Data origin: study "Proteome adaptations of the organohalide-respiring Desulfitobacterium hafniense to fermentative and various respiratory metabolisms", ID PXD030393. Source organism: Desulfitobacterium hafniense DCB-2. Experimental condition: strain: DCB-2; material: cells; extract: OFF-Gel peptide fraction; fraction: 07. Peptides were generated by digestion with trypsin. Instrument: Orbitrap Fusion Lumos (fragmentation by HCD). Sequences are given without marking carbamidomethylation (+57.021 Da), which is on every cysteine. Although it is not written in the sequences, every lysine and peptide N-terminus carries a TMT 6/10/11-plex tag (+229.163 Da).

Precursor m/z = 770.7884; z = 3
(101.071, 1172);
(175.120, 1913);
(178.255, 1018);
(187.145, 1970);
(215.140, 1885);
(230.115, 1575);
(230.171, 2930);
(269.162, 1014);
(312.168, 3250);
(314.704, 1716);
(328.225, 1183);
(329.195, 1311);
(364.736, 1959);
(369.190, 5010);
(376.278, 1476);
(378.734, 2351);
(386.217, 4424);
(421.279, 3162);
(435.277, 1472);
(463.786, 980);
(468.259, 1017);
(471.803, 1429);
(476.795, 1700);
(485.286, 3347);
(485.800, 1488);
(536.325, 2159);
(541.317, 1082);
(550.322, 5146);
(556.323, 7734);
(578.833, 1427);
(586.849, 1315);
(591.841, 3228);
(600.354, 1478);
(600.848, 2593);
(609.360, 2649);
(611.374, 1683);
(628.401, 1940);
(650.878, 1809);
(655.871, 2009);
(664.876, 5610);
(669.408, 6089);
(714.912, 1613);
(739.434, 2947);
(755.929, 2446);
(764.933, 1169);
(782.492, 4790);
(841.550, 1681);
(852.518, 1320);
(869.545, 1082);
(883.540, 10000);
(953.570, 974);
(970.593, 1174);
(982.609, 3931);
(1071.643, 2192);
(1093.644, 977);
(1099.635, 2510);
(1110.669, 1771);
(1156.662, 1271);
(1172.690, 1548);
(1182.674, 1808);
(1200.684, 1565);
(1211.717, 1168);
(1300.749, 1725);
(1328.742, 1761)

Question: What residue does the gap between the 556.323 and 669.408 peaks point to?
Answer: The residue matching the gap of 113.085 is leucine or isoleucine (L/I), residue mass 113.084.

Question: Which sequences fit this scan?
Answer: RIEQLTETQVTLIAVGPGR
How sure: very strong

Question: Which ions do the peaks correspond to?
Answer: {"175.120": "y1", "329.195": "y3", "386.217": "y4", "485.286": "y5", "556.323": "y6", "669.408": "y7", "782.492": "y8", "883.540": "y9", "982.609": "y10", "1110.669": "y11", "1211.717": "y12", "628.401": "b3", "314.704": "b3^2", "378.734": "b4^2", "869.545": "b5", "435.277": "b5^2", "970.593": "b6", "485.800": "b6^2", "1099.635": "b7", "550.322": "b7^2", "1200.684": "b8", "600.848": "b8^2", "1328.742": "b9", "664.876": "b9^2", "764.933": "b11^2", "312.168": "y3-NH3", "369.190": "y4-NH3", "468.259": "y5-NH3", "1093.644": "y11-NH3", "611.374": "b3-NH3", "739.434": "b4-NH3", "852.518": "b5-NH3", "953.570": "b6-NH3", "476.795": "b6-H2O^2", "541.317": "b7-H2O^2", "1182.674": "b8-H2O", "591.841": "b8-H2O^2", "655.871": "b9-H2O^2", "755.929": "b11-H2O^2", "841.550": "a5", "1071.643": "a7", "1172.690": "a8", "1300.749": "a9", "187.145": "int. LT-CO", "215.140": "int. LT", "230.115": "int. TQ", "328.225": "int. TLI", "101.071": "imm. Q", "230.171": "tag ion"}